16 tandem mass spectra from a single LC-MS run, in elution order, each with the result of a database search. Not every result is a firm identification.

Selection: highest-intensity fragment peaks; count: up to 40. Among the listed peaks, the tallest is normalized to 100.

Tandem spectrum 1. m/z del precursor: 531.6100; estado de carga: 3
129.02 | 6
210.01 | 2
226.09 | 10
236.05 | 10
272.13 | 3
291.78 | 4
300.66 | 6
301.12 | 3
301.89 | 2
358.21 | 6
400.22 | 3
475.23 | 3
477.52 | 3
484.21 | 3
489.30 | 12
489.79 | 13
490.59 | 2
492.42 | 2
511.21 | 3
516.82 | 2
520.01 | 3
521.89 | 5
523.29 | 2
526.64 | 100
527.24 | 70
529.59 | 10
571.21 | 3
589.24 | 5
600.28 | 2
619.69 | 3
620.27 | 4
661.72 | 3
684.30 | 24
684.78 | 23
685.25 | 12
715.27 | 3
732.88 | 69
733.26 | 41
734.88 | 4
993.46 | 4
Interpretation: KPESTTAYDEAKPR
Conf.: firm, 99%
Lower-ranked matches: none
Explained intensity: 30%
Backbone bonds with an ion: 6 of 13
Taxon: Desulfococcus multivorans
Labelled peaks:
ion	m/z
y3	400.22
y4^2	236.05
y5	600.28
y5^2	300.66
y8^2	475.23
y12^2	684.30
y13^2	732.88
y13^3	489.30
b2	226.09
b9	993.46
y9-18^2	516.82

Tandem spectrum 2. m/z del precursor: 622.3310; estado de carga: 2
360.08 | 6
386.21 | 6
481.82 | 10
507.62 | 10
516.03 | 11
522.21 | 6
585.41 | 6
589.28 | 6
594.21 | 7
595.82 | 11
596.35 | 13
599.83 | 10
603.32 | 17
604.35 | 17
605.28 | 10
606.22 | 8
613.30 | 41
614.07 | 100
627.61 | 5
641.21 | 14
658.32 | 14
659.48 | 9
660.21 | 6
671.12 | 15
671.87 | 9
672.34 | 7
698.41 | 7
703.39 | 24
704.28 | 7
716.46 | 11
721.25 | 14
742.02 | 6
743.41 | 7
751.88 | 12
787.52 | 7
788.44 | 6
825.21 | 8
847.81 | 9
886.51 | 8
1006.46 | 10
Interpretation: AEGQAAIDGLNGK
Conf.: good, 90%
Lower-ranked matches: none
Explained intensity: 23%
Backbone bonds with an ion: 5 of 12
Taxon: Desulfococcus multivorans
Labelled peaks:
ion	m/z
y6	603.32
y7	716.46
y8	787.52
y11^2	522.21
b4	386.21
b7	641.21
y6-18	585.41
y7-18	698.41
precursor-18^2	613.30

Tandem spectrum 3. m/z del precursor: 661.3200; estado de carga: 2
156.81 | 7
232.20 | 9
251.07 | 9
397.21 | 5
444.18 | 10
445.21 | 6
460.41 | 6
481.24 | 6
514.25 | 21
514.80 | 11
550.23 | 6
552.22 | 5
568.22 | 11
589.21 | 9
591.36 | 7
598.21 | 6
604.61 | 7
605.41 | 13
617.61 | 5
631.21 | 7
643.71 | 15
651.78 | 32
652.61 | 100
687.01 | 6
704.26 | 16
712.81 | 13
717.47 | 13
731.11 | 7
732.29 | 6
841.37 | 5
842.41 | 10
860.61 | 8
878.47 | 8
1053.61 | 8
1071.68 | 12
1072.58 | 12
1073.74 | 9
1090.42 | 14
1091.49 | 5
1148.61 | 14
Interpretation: IHTESYFPDGR
Conf.: firm, 99%
Lower-ranked matches: none
Explained intensity: 47%
Backbone bonds with an ion: 7 of 10
Taxon: Desulfococcus multivorans
Labelled peaks:
ion	m/z
y2	232.20
y4	444.18
y5	591.36
y7	841.37
y9	1071.68
y10^2	604.61
b2	251.07
b4	481.24
b5	568.22
b6	731.11
b7	878.47
b9	1090.42
y9-18	1053.61
b5-18	550.23
precursor-18^2	652.61
b9 iso1	1091.49

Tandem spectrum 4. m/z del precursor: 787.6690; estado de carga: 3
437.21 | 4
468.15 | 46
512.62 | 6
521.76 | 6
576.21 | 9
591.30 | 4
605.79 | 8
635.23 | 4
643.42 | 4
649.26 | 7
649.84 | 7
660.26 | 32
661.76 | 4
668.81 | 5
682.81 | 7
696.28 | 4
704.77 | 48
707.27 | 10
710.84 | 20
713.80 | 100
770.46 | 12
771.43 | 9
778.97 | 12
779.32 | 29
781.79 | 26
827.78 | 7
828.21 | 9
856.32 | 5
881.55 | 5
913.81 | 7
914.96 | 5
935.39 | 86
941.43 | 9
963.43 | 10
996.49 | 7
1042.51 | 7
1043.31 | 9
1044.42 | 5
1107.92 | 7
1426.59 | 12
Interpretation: NRVPEDTETPASEPMGDVC[+57.0215]EK
Conf.: firm, 99%
Lower-ranked matches: none
Explained intensity: 78%
Backbone bonds with an ion: 12 of 20
Taxon: Desulfococcus multivorans
Labelled peaks:
ion	m/z
y6	707.27
y8	935.39
y8^2	468.15
y10^2	576.21
y12^2	660.26
y13^2	710.84
y18^2	996.49
b8	941.43
b9	1042.51
b9^2	521.76
b11^2	605.79
b12^2	649.26
b13	1426.59
b13^2	713.80
b15^2	828.21
b16^2	856.32
b17^2	913.81
b18^2	963.43
b19^2	1043.31
b20^2	1107.92
b13-18^2	704.77
precursor-18^3	781.79

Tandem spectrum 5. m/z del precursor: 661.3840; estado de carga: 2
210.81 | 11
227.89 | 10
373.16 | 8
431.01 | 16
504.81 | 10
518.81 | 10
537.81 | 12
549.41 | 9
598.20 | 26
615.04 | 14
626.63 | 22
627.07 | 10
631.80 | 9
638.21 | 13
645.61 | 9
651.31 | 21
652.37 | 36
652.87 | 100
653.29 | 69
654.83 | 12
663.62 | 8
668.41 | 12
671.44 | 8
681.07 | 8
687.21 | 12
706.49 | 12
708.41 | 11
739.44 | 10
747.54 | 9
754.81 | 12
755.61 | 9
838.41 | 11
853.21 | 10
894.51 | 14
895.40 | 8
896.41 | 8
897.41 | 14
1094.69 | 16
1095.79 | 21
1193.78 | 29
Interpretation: KVTVGGETVLYR
Conf.: good, 90%
Lower-ranked matches: none
Explained intensity: 20%
Backbone bonds with an ion: 4 of 11
Taxon: Desulfococcus multivorans
Labelled peaks:
ion	m/z
y5	651.31
y8	894.51
y10	1094.69
y11	1193.78
b7	671.44
precursor-18^2	652.37
y8 iso1	895.40

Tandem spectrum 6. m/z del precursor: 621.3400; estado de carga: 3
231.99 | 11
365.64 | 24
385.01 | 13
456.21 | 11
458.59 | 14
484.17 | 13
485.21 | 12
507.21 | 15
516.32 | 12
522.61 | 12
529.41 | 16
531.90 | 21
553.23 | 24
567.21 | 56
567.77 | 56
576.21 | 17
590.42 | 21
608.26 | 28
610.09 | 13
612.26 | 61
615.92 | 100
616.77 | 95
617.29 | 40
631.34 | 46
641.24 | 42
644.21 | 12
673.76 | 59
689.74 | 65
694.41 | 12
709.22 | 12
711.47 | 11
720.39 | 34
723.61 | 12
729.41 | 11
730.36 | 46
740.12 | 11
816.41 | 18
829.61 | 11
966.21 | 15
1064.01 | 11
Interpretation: AAELVVEHVNAVNGINGR
Conf.: firm, 99%
Lower-ranked matches: none
Explained intensity: 40%
Backbone bonds with an ion: 9 of 17
Taxon: Desulfococcus multivorans
Labelled peaks:
ion	m/z
y2	231.99
y5	516.32
y7	729.41
y10^2	507.21
y11^2	576.21
y13^2	689.74
b4	385.01
b5	484.17
b10^2	531.90
b11^2	567.21
b12^2	617.29
b13^2	673.76
b16^2	816.41
y6-18	612.26
y7-18	711.47
b7-18	694.41
a5	456.21

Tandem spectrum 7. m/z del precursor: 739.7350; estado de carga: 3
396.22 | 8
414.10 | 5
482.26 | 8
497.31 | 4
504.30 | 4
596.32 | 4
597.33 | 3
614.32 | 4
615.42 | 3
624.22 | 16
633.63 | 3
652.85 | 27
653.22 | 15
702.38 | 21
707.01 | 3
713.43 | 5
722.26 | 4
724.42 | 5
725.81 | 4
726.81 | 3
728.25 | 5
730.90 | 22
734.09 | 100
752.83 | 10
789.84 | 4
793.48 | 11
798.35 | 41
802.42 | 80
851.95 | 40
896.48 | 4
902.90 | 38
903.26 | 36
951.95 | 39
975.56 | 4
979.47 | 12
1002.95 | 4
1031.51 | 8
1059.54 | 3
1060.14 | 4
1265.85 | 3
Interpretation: VGGTVTVVTVGDDESEEVLRR
Conf.: firm, 99%
Lower-ranked matches: none
Explained intensity: 67%
Backbone bonds with an ion: 9 of 20
Taxon: Desulfococcus multivorans
Labelled peaks:
ion	m/z
y10^2	624.22
y11^2	652.85
y12^2	702.38
y13^2	752.83
y14^2	802.42
y15^2	851.95
y16^2	902.90
y17^2	951.95
y20^2	1059.54
b5	414.10
b7	614.32
b8	713.43
y14-18^2	793.48
b5-18	396.22
b6-18	497.31
precursor-18^3	734.09

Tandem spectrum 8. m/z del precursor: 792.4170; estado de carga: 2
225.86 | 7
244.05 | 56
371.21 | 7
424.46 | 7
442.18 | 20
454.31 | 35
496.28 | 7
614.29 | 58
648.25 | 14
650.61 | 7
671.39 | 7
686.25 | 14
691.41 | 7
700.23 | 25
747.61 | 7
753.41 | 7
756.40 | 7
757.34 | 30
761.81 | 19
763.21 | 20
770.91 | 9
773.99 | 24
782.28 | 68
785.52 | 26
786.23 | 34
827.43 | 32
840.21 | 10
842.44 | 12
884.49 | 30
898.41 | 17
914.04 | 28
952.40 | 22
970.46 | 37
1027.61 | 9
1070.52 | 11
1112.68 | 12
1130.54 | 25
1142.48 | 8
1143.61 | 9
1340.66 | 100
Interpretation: EEIAAWQAAC[+57.0215]PIPK
Conf.: good, 90%
Lower-ranked matches: none
Explained intensity: 47%
Backbone bonds with an ion: 6 of 13
Taxon: Desulfococcus multivorans
Labelled peaks:
ion	m/z
y2	244.05
y4	454.31
y5	614.29
y7	756.40
y8	884.49
y9	1070.52
b6	700.23
b9	970.46
b10	1130.54
b12	1340.66
b5-18	496.28
b9-18	952.40

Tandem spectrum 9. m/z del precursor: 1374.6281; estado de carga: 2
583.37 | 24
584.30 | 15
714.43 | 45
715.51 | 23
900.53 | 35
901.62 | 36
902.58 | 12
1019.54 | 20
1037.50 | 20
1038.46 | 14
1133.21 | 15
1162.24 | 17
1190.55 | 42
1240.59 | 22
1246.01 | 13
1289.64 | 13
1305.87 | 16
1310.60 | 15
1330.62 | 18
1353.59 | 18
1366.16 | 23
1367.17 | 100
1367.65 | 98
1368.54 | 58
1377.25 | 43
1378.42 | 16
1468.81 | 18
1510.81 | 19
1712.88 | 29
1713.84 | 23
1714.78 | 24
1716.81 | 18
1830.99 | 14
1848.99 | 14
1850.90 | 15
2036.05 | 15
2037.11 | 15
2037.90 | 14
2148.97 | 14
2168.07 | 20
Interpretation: AVTVGGQTC[+57.0215]YPFYQFEGEMPNKPK
Conf.: tentative, 60%
Lower-ranked matches: something else (tentative, 40%)
Labelled peaks:
ion	m/z
y5	583.37
y8	900.53
y22^2	1289.64
b10	1037.50
b16	1848.99
b10-18	1019.54
b16-18	1830.99
b19-17	2148.97
y6 or b8	714.43
b10 iso1	1038.46

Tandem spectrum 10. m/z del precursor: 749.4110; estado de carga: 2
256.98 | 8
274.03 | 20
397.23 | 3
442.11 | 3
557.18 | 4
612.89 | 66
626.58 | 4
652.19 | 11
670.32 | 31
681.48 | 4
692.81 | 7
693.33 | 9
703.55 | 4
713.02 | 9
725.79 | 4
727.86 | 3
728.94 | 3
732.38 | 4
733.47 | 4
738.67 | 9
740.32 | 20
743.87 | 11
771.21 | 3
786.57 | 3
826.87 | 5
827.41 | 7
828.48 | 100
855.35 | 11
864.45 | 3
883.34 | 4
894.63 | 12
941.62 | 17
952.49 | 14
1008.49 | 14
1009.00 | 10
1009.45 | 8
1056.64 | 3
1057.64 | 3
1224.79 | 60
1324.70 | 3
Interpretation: IC[+57.0215]PADIPVNMLVR
Conf.: firm, 99%
Lower-ranked matches: none
Explained intensity: 70%
Backbone bonds with an ion: 5 of 12
Taxon: Desulfococcus multivorans
Labelled peaks:
ion	m/z
y7	828.48
y8	941.62
y9	1056.64
y11	1224.79
y11^2	612.89
y12^2	693.33
b2	274.03
b4	442.11
b5	557.18
b6	670.32
b6-18	652.19
a9	952.49
y2-17 or b2-17	256.98
precursor-18^2	740.32

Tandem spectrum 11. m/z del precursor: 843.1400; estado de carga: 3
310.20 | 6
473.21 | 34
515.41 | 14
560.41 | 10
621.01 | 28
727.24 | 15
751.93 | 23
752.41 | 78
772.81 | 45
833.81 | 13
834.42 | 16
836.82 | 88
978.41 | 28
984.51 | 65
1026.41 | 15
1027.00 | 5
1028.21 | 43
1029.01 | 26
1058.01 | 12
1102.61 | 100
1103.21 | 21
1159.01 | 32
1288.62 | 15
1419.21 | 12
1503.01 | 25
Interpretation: VLLFSDGENVTIGRPVLEDVQVK
Conf.: good, 90%
Lower-ranked matches: none
Explained intensity: 33%
Backbone bonds with an ion: 6 of 22
Taxon: Desulfococcus multivorans
Labelled peaks:
ion	m/z
y9	1026.41
y13^2	727.24
y15^2	834.42
y18^2	984.51
y21^3	772.81
b5	560.41
b12	1288.62
y4 or b4	473.21
y19^2 or b19^2	1028.21

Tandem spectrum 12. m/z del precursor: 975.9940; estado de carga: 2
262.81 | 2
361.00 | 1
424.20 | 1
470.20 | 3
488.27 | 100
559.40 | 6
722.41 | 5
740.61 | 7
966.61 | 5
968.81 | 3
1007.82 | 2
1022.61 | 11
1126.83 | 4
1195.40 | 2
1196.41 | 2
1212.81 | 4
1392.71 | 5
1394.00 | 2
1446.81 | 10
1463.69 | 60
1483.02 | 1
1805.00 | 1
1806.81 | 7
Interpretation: GLNALWTDGGLMYAPPFK
Conf.: good, 90%
Lower-ranked matches: none
Explained intensity: 82%
Backbone bonds with an ion: 6 of 17
Taxon: Desulfococcus multivorans
Labelled peaks:
ion	m/z
y4	488.27
y5	559.40
y6	722.41
y8	966.61
y11	1195.40
b13	1392.71
b14	1463.69
b17	1805.00
y4-18	470.20
b12-17	1212.81
b14-17	1446.81

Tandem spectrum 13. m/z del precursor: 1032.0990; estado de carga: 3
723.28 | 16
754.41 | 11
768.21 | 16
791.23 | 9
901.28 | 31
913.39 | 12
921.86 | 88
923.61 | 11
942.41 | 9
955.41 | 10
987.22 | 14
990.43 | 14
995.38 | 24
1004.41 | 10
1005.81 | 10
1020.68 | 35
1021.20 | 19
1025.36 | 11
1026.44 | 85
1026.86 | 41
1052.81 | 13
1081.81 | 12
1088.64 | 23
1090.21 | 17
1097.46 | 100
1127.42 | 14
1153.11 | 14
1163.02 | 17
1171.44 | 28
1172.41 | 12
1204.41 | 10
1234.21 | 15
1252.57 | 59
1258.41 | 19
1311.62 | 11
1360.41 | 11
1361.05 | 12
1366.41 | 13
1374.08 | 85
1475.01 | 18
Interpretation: YPGFYYQADFPGQDDENWFC[+57.0215]FVNSK
Conf.: good, 90%
Lower-ranked matches: none
Explained intensity: 66%
Backbone bonds with an ion: 11 of 24
Taxon: Desulfococcus multivorans
Labelled peaks:
ion	m/z
y6	754.41
y7	901.28
y11^2	723.28
y15^2	921.86
y17^2	1052.81
y20^2	1234.21
b6	791.23
b8	990.43
b10	1252.57
b13^2	768.21
b17^2	1004.41
b18^2	1097.46
b19^2	1171.44
b22^2	1374.08
b24^2	1475.01
y16^2 or b17-18^2	995.38
y18^2 or b18-18^2	1088.64
precursor-18^3	1026.44

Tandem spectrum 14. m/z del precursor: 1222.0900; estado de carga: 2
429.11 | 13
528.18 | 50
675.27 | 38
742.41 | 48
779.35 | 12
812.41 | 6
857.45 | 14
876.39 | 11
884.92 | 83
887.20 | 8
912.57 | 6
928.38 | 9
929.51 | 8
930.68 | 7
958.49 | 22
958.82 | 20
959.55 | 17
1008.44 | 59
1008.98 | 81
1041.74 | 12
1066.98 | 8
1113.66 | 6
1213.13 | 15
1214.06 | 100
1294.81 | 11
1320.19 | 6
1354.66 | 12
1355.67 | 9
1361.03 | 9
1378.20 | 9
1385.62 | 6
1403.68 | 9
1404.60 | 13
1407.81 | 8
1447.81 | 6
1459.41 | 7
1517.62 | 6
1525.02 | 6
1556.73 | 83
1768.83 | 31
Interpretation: [-17.0265]-QAMDVFPDAMNQALADMVEHVK
Conf.: good, 90%
Lower-ranked matches: none
Explained intensity: 59%
Backbone bonds with an ion: 8 of 21
Taxon: Desulfococcus multivorans
Labelled peaks:
ion	m/z
y6	742.41
y7	857.45
y8	928.38
y12	1354.66
y14	1556.73
y14^2	779.35
y16	1768.83
y16^2	884.92
y17^2	958.82
y18^2	1008.44
b4	429.11
b5	528.18
b6	675.27
b8	887.20
b13-17	1385.62
y16-18^2 or y16-17^2	876.39
precursor-18^2	1213.13
y12 iso1	1355.67

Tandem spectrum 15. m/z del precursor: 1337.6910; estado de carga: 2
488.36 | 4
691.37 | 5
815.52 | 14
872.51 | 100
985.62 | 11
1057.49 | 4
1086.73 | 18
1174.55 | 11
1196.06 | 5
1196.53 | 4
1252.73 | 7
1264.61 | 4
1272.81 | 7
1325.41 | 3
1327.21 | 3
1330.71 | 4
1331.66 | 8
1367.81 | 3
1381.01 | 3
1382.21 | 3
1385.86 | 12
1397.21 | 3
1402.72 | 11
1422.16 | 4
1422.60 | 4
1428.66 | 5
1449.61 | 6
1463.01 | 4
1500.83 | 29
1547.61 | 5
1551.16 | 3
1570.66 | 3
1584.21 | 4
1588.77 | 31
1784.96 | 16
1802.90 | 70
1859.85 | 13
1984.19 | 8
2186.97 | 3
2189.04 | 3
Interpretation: VAIYDEPDTGIDLWTIGPMVEVLK
Conf.: firm, 99%
Lower-ranked matches: none
Explained intensity: 84%
Backbone bonds with an ion: 11 of 23
Taxon: Desulfococcus multivorans
Labelled peaks:
ion	m/z
y4	488.36
y7	815.52
y8	872.51
y9	985.62
y10	1086.73
y11	1272.81
y12	1385.86
y13	1500.83
y18	1984.19
y21^2	1196.06
y22^2	1252.73
b6	691.37
b11	1174.55
b13	1402.72
b14	1588.77
b16	1802.90
b17	1859.85
b20	2186.97
y12-18	1367.81
b14-18	1570.66
b16-18	1784.96

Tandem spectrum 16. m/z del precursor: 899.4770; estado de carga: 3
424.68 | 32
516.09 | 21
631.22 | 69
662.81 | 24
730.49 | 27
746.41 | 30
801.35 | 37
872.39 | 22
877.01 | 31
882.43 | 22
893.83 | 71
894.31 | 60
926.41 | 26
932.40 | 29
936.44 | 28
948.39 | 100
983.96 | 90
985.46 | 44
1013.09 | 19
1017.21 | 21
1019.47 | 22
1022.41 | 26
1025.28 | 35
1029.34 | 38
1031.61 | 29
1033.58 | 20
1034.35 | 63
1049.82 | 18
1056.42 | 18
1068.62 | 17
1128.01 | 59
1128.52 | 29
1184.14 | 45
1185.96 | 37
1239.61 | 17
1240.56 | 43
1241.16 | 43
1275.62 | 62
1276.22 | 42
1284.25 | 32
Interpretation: EVVDPEDVEMLQDLVLAAVNDALAK
Conf.: good, 90%
Lower-ranked matches: none
Explained intensity: 40%
Backbone bonds with an ion: 9 of 24
Taxon: Desulfococcus multivorans
Labelled peaks:
ion	m/z
y6	631.22
y7	730.49
y8	801.35
y9	872.39
y10	985.46
y21^2	1128.01
y24^2	1284.25
b17^2	948.39
b18^2	983.96
b19^2	1033.58
b23^2	1240.56
b24^2	1275.62

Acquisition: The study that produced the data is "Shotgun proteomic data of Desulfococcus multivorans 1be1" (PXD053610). Derived from Desulfococcus multivorans DSM 2059. Experimental condition: strain: 1be1 (DSM 2059); material: cells; extract: whole-cell lysate, tryptic digest (soluble proteins, shotgun). Proteins were cut into peptides with trypsin. Spectrometer: Bruker Daltonics amaZon series. Low-resolution MS/MS; allow 0.5 m/z on fragment masses.